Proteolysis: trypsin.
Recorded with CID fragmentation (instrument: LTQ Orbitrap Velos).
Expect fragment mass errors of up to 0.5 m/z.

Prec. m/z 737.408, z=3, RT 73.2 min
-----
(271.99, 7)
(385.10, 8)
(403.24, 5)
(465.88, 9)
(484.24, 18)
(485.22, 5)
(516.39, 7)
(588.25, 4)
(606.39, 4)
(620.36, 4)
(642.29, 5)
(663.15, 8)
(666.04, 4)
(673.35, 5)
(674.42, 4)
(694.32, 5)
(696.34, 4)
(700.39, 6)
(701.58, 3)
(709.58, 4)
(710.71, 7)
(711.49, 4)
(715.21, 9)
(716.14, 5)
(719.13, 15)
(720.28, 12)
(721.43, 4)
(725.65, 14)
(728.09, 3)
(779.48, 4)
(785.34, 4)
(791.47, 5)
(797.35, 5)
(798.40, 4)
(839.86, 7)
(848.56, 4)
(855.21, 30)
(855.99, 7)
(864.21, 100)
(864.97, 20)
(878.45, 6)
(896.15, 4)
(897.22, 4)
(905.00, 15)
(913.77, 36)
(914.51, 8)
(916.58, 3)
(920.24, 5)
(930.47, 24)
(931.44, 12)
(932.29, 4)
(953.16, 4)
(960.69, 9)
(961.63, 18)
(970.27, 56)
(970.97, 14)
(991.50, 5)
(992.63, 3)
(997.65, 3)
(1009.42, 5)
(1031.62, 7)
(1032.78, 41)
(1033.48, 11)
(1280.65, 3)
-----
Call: DGVLVPVTVVEATPNVVM[+15.9949]QVK
Assignment confidence: probable
Modified residues: oxidation on M18; Chemical formula: C98H168N24O31S; Share of listed intensity explained: 58%; Bond coverage: 10 of 20; Observed mass: 2209.202 Da; Order taken from the database: D1-V3, P6-T8, V10-A12, P14-N15, V17-V20
Peak annotations: 620.36 [y5], 719.13 [y6 +V], 930.47 [y8 +PN], 465.88 [y8++], 1031.62 [y9 +T], 516.39 [y9++], 666.04 [y12++ +VEA], 715.21 [y13++ +V], 864.21 [y16++ +PVT], 913.77 [y17++ +V], 970.27 [y18++ +L], 271.99 [b3 +DGV], 385.10 [b4 +L], 484.24 [b5 +V], 1280.65 [b13], 1032.78 [b20++], 855.21 [y16-H2O++], 485.22 [b5 isotope], 931.44 [y8 isotope]